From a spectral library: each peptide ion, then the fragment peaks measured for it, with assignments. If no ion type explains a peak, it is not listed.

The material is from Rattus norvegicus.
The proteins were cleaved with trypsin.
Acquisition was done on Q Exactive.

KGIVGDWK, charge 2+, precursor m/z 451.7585
72.082	0.22 "imm(V)"
84.081	1.00 "imm(K-NH3)"
86.097	0.21 "imm(L/I)"
129.102	0.69 "y1-H2O"
130.087	0.06 "y1-NH3"
147.113	0.12 "y1"
159.092	0.07 "imm(W)"
186.124	0.06 "b2"
316.166	0.06 "y2-NH3"
333.189	0.31 "y2"
505.237	0.06 "y4"
570.331	0.09 "b6"
604.298	0.06 "y5"
Confidence: firm

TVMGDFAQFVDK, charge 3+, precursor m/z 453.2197
101.072	0.17 "imm(Q)"
104.054	0.36 "imm(M)"
120.081	0.83 "imm(F)"
129.102	0.20 "y1-H2O"
130.087	0.08 "y1-NH3"
147.113	0.27 "y1"
173.129	1.00 "a2"
189.069	0.05 "int MG"
201.125	0.32 "b2"
244.129	0.05 "y2-H2O"
254.642	0.04 "y4++"
262.141	0.53 "y2"
276.135	0.05 "int QF"
304.096	0.28 "int MGD"
361.208	0.22 "y3"
391.164	0.04 "int GDFA"
504.216	0.06 "b5"
508.277	0.28 "y4"
619.306	0.20 "y5-NH3"
636.339	0.08 "y5"
Confidence: firm